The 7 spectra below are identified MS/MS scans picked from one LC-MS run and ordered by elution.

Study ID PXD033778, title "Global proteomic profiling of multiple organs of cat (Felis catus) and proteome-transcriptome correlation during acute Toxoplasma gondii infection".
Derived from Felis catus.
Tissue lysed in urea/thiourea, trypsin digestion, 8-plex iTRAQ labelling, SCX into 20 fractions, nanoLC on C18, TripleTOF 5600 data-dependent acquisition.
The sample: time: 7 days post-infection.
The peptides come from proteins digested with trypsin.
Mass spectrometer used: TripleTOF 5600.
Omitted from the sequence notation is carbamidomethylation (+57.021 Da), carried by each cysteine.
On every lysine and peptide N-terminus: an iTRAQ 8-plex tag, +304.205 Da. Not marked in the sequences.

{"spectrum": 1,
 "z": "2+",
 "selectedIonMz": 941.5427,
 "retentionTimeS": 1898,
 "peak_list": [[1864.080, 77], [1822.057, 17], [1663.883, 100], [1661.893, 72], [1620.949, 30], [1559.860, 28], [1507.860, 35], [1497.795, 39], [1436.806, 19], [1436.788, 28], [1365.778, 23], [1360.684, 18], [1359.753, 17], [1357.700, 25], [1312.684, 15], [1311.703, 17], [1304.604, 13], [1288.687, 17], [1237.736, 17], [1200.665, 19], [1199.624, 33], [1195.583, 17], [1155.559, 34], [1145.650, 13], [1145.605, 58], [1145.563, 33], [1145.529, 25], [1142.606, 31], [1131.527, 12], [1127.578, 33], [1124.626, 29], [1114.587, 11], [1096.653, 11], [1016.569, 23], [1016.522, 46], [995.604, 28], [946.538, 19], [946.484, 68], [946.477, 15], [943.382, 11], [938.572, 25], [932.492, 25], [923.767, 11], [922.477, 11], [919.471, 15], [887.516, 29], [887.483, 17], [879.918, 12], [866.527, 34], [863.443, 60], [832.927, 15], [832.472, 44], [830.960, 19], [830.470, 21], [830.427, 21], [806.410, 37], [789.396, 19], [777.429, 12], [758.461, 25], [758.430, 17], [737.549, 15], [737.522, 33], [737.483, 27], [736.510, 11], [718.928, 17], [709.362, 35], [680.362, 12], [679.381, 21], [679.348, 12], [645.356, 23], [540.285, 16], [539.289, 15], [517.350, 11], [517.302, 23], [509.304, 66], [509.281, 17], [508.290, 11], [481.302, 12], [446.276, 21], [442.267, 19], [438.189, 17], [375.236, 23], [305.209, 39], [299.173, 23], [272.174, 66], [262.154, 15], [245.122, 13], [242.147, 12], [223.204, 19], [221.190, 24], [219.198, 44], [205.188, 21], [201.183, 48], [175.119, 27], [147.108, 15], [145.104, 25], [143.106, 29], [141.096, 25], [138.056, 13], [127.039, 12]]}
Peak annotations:
y1 +R 175.119
y2 +S 262.154
y3 +L 375.236
y4 +A 446.276
y5 +A 517.302
y6 +Q 645.356
y7 +L 758.461
y8 +E 887.483
y9 +E 1016.522
y10 +E 1145.563
b1 +K 737.522
b3 +EE 995.604
b4 +E 1124.626
b5 +L 1237.736
b6 +Q 1365.778
b7 +A 1436.806
b8 +A 1507.860
b9 +L 1620.949
y2-NH3 245.122
y10-H2O 1127.578
a4 1096.653
Sequences that fit:
* KEEELQAALSR [almost certain]
Monoisotopic mass: 1881.0781 Da | Precursor error: -3.9 ppm | Intensity explained: 20% | Bonds covered: 10 of 10 | Organism: Felis catus | Residues the ladder does not order: none

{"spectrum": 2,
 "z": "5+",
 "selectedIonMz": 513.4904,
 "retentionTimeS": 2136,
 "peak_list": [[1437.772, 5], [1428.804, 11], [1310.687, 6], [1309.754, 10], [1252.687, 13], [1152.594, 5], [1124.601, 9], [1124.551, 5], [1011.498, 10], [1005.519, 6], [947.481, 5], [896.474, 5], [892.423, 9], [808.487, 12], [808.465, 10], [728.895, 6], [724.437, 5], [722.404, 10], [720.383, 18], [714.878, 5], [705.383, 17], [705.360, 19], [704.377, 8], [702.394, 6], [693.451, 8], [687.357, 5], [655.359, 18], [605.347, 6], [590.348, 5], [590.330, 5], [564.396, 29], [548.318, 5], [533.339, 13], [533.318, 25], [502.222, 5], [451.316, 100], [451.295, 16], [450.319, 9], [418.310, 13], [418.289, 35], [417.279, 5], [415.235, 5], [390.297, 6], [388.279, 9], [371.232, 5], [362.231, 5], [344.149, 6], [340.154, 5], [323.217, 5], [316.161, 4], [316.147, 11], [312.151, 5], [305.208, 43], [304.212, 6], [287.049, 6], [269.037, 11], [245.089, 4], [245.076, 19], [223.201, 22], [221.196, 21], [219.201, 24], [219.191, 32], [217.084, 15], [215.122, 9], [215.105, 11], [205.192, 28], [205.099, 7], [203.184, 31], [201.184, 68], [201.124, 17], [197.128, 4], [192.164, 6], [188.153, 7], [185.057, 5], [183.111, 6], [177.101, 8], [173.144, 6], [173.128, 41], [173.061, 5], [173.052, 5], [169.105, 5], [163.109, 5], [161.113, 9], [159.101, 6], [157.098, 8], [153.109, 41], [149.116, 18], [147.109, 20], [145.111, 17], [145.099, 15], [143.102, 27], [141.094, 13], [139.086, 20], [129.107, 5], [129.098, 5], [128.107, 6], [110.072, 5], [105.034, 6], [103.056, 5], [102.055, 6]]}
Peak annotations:
y1 +K 451.316
y2 +L 564.396
y3 +E 693.451
y4 +D 808.465
b1 +I 418.289
b2 +D 533.318
b3 +G 590.348
b4 +D 705.360
b6 +KD 1252.687
b7^2+ +G 655.359
b8^2+ +F 728.895
y10-NH3^2+ 705.383
b4-H2O 687.357
b8-NH3^2+ 720.383
a1 390.297
internal TVD 316.147
internal GDK 605.347
E immonium 102.055
tag ion 305.208
Sequences that fit:
* IDGDKDGFVTVDELK [almost certain]
Monoisotopic mass: 2562.4309 Da | Precursor error: -6.0 ppm | Intensity explained: 29% | Bonds covered: 11 of 14 | Organism: Felis catus | Residues the ladder does not order: K5-D6, V9-V11

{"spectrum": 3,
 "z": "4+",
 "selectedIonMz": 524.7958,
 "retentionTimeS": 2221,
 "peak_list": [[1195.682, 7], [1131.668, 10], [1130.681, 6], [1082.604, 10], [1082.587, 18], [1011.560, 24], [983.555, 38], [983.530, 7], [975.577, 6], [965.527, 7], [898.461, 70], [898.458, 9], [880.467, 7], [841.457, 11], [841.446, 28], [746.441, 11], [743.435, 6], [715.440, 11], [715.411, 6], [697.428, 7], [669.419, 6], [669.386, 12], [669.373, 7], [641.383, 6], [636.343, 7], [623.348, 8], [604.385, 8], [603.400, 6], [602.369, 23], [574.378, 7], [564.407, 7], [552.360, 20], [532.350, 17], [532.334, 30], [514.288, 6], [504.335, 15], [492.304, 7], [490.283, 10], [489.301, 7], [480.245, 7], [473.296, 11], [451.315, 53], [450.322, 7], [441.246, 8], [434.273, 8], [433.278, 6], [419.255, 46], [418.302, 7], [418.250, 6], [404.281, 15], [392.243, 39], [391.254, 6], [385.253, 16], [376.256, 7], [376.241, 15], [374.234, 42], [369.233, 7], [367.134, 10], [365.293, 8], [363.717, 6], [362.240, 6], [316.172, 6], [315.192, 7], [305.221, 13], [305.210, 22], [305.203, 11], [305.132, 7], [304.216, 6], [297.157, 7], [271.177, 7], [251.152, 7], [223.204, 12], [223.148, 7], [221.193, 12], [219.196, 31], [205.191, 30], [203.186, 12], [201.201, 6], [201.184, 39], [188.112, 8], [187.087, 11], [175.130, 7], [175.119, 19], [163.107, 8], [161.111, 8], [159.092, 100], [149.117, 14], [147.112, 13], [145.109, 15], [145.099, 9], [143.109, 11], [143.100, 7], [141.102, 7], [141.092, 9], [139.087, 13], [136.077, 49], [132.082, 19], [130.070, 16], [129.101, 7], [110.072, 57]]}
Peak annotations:
y1 +K 451.315
y2 +T 552.360
y3 +Y 715.440
b1 +N 419.255
b2 +L 532.334
b3 +H 669.386
b4^2+ +G 363.717
b5 +D 841.446
b6 +G 898.461
b7 +L 1011.560
b8 +A 1082.587
b9 +I 1195.682
y3-H2O 697.428
b6-H2O 880.467
a1 391.254
a2 504.335
a7 983.555
internal HGDG 367.134
H immonium 110.072
Y immonium 136.077
W immonium 159.092
tag ion 305.210
Sequences that fit:
* NLHGDGLAIWYTK [almost certain]
Monoisotopic mass: 2095.1676 Da | Precursor error: -6.4 ppm | Intensity explained: 43% | Bonds covered: 12 of 12 | Organism: Felis catus | Residues the ladder does not order: none

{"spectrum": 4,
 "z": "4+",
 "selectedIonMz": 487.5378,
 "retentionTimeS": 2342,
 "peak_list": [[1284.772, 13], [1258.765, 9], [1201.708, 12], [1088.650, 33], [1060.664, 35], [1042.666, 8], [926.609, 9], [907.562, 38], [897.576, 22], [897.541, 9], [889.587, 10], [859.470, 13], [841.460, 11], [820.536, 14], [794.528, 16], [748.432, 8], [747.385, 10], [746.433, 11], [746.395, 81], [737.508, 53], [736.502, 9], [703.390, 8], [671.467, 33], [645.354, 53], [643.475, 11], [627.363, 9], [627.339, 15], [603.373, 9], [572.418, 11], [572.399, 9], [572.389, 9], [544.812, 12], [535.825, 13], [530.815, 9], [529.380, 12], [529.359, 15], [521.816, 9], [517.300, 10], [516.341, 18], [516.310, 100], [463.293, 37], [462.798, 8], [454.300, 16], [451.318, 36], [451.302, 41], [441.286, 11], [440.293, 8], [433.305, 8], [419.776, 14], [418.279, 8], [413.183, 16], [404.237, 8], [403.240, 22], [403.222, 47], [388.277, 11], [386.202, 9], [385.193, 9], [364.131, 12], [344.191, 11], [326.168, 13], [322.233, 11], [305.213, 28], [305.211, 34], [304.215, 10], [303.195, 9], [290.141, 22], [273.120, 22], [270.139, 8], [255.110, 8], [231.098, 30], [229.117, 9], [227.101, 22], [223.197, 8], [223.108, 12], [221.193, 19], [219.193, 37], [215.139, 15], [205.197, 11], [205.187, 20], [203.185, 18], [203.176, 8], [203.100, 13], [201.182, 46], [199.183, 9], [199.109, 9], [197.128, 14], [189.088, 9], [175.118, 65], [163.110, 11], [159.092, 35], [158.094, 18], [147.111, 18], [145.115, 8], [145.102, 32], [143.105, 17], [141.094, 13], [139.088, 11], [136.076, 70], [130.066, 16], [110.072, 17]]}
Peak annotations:
y1 +R 175.118
y2 +D 290.141
y3 +I 403.222
y4 +L 516.310
y5 +E 645.354
y6 +T 746.395
y7 +L 859.470
b1 +K 737.508
b2^2+ +T 419.776
b3^2+ +S 463.293
b4 +Y 1088.650
b5 +L 1201.708
y1-NH3 158.094
y2-NH3 273.120
y3-NH3 386.202
y5-H2O 627.339
y7-H2O 841.460
b2-H2O 820.536
b3-H2O 907.562
b3-H2O^2+ 454.300
b4-H2O^2+ 535.825
b6-H2O 1284.772
a3 897.576
Y immonium 136.076
tag ion 305.211
Sequences that fit:
* KTSYLTELIDR [almost certain]
Monoisotopic mass: 1946.1298 Da | Precursor error: -4.0 ppm | Intensity explained: 43% | Bonds covered: 10 of 10 | Residues the ladder does not order: none

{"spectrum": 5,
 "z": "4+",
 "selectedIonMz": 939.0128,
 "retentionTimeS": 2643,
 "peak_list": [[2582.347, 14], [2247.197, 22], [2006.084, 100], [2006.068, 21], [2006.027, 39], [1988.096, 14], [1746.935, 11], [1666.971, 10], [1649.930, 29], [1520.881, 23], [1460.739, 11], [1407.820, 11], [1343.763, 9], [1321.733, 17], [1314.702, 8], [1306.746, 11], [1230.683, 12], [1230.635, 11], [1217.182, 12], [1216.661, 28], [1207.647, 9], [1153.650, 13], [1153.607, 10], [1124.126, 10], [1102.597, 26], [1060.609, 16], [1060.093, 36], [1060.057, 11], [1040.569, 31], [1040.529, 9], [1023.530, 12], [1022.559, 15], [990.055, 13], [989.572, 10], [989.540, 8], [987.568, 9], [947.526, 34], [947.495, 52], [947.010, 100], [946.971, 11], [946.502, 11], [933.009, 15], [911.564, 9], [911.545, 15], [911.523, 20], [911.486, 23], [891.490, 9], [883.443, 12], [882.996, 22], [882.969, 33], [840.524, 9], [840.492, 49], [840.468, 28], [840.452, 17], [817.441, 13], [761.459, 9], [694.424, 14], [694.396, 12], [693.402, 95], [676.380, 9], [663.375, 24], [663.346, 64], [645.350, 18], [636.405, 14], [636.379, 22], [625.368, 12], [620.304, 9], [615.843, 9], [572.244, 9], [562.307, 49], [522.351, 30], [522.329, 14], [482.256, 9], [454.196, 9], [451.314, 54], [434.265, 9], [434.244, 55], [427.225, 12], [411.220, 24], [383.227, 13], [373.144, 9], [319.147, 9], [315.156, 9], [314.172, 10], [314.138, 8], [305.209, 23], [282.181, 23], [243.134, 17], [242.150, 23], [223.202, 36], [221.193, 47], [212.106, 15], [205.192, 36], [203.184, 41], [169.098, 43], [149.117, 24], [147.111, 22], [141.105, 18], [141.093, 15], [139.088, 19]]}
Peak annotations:
y1 +K 451.314
y2 +A 522.351
y3 +N 636.405
y5 +FG 840.492
y6 +A 911.523
y7 +E 1040.569
y8 +L 1153.650
y10 +PA 1321.733
b2 +EQ 562.307
b5 +TPG 817.441
b6^2+ +K 625.368
b7 +G 1306.746
b8 +T 1407.820
b9 +L 1520.881
b10 +E 1649.930
b11^2+ +D 882.996
b12^2+ +Q 947.010
b13 +I 2006.084
b14^2+ +I 1060.093
b15^2+ +Q 1124.126
b17^2+ +AN 1216.661
y4-NH3 676.380
y7-H2O 1022.559
y7-NH3 1023.530
y9-NH3 1207.647
b3-H2O 645.350
b11-H2O 1746.935
b13-H2O 1988.096
internal PAL 282.181
internal ALE 314.172
internal PALE 411.220
Sequences that fit:
* EQTPGKGTLEDQIIQANPALEAFGNAK [almost certain]
Monoisotopic mass: 3752.0513 Da | Precursor error: -7.8 ppm | Intensity explained: 38% | Bonds covered: 20 of 26 | Residues the ladder does not order: E1-Q2, T3-G5, A16-N17, P18-A19, F23-G24

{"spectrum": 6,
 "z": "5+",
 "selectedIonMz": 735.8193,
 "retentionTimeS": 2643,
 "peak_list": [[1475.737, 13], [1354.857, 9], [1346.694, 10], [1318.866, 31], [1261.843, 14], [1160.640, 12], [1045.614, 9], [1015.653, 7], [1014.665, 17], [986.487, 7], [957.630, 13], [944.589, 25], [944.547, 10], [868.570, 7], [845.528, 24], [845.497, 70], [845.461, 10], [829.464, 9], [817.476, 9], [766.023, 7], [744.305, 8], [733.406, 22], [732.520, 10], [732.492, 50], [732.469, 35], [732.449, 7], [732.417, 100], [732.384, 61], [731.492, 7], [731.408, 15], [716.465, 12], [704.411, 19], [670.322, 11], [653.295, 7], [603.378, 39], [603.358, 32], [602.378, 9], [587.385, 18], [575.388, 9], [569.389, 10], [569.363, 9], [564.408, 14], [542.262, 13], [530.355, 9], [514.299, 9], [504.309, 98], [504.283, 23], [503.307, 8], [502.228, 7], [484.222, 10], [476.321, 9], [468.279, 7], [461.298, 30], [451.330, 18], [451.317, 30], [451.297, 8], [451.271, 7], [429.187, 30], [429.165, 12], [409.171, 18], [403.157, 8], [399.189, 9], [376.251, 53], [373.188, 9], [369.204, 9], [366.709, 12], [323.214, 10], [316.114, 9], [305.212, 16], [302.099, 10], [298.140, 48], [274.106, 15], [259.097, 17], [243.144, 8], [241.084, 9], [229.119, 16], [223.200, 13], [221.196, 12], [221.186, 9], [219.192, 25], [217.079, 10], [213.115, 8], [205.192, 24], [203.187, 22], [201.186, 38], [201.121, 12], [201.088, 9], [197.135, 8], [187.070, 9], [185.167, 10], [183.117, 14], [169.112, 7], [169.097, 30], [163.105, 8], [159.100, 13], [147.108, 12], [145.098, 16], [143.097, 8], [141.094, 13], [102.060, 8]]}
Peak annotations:
y1 +K 451.317
y2 +L 564.408
y4 +PA 732.492
y6 +PK 1261.843
y7 +G 1318.866
y9^2+ +VL 766.023
b1 +A 376.251
b2 +Q 504.309
b3 +V 603.378
b4 +E 732.417
b5 +I 845.497
b6 +V 944.589
b7 +T 1045.614
b8 +D 1160.640
b10 +GE 1346.694
b11 +E 1475.737
a2 476.321
a3 575.388
internal EPA 298.140
internal DGE 302.099
internal GEE 316.114
internal MIQ 373.188
internal PAEMI 542.262
internal GPK 587.385
internal PAEMIQ 670.322
tag ion 305.212
Sequences that fit:
* AQVEIVTDGEEPAEMIQVLGPKPALK [almost certain]
Monoisotopic mass: 3674.0733 Da | Precursor error: -3.6 ppm | Intensity explained: 41% | Bonds covered: 16 of 25 | Organism: Felis catus | Residues the ladder does not order: G9-E10, P12-Q17, V18-L19, P21-K22, P23-A24

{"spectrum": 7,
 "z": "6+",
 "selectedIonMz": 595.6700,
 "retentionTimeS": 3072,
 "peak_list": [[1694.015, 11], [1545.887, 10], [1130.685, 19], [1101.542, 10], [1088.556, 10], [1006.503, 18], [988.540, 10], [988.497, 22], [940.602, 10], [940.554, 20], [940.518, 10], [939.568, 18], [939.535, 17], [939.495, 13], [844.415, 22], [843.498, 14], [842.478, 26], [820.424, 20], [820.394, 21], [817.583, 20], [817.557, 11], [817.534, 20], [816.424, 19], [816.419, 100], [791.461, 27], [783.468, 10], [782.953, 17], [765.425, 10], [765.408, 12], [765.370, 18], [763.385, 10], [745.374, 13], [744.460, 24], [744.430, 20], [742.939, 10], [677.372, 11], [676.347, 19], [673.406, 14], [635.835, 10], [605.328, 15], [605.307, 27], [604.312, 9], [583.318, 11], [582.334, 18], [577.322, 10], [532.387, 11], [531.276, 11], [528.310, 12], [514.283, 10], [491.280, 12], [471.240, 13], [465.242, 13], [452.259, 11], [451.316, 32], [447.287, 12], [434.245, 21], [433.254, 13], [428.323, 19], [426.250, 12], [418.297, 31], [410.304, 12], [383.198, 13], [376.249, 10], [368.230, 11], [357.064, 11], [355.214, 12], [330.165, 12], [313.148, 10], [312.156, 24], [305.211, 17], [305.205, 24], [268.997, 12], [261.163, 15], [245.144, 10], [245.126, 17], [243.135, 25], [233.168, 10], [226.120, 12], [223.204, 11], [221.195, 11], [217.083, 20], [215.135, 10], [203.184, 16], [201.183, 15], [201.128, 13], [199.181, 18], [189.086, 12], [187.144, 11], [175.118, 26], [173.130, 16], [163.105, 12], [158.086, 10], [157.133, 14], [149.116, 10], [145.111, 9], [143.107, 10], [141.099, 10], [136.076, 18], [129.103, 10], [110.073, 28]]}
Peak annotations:
y1 +R 175.118
y4 +KPL 817.557
y7 +PTD 1130.685
y10^2+ +PTR 742.939
y11^2+ +P 791.461
b2 +EG 491.280
b3 +N 605.328
b4 +A 676.347
b5 +S 763.385
b6 +G 820.424
b8 +VS 1006.503
y3-NH3 368.230
y11-NH3^2+ 782.953
b5-H2O 745.374
b8-H2O 988.497
a3 577.322
tag ion 305.211
Sequences that fit:
* EGNASGVSLLEALDTILPPTRPTDKPLR [highly likely]
Monoisotopic mass: 3568.0086 Da | Precursor error: -9.0 ppm | Intensity explained: 17% | Bonds covered: 11 of 27 | Organism: Felis catus | Residues the ladder does not order: E1-G2, V7-S8, L9-L17, P19-R21, P22-D24, K25-L27